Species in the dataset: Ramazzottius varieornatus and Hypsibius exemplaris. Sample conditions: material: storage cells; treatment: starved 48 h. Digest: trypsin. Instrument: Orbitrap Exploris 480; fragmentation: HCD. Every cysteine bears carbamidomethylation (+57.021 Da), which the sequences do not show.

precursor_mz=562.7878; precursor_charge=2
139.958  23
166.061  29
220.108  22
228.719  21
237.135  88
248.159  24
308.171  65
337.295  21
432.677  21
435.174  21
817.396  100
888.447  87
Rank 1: VHAPGATQDTK
P(correct): 0.80
Measured neutral mass: 1123.561 Da
Assignments: y2 at 248.159, y8 at 817.396, y9 at 888.447, b2 at 237.135, b3 at 308.171